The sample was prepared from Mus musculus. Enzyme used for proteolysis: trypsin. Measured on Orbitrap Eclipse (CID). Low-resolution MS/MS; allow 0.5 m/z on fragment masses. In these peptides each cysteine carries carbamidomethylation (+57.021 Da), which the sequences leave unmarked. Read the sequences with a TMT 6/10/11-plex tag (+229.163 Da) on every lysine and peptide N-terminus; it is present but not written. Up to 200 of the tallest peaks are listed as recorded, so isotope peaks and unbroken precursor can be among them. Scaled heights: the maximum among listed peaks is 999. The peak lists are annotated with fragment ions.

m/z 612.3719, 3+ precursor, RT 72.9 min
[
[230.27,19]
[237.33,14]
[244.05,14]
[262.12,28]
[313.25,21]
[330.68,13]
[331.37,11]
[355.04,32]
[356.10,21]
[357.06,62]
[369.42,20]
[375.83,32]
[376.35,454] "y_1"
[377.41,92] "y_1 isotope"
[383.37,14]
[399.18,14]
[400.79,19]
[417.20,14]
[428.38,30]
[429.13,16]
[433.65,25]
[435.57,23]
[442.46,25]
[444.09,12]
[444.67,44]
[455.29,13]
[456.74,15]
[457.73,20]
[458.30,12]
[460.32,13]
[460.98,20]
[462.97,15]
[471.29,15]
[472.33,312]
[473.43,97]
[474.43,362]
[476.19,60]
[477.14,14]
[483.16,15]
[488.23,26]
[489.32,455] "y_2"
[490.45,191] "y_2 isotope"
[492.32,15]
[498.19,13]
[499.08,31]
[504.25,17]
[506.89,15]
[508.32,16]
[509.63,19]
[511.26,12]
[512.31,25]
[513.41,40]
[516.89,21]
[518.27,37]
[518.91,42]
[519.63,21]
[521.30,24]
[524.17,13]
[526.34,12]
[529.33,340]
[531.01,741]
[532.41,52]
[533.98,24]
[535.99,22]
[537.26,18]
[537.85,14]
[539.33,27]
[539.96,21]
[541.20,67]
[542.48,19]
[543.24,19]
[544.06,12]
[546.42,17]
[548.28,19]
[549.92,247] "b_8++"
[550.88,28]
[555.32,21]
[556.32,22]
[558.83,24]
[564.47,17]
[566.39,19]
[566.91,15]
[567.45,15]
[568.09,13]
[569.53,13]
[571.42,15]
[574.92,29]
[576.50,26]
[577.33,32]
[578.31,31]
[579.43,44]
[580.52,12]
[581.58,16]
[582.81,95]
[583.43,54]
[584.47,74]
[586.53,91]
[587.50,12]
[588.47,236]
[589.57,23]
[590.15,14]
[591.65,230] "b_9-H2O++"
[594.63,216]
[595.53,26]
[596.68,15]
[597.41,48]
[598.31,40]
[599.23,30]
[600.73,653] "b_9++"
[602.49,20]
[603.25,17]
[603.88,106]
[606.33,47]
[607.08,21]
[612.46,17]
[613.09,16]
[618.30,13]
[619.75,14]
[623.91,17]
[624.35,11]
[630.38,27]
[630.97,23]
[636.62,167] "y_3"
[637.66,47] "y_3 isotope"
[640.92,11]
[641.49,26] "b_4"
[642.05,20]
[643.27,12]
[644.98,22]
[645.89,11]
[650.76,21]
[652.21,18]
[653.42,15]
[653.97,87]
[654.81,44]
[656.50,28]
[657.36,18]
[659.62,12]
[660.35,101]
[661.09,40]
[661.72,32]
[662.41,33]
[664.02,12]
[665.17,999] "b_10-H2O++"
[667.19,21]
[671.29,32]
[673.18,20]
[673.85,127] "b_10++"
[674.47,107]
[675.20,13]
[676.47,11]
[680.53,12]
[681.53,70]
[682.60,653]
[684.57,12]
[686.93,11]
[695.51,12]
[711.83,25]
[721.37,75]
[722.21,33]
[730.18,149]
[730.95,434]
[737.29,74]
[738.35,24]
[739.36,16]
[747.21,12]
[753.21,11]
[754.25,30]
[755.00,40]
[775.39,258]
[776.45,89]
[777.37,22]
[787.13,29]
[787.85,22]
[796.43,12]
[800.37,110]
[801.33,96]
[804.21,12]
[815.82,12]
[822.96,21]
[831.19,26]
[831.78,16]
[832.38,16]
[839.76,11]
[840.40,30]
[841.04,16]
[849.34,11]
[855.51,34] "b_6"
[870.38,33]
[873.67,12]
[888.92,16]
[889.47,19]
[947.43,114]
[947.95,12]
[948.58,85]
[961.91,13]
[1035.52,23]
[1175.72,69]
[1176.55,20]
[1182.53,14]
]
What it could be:
#1 QVALLTNETFLK (0.99)
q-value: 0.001 | Neutral mass: 1834.094 Da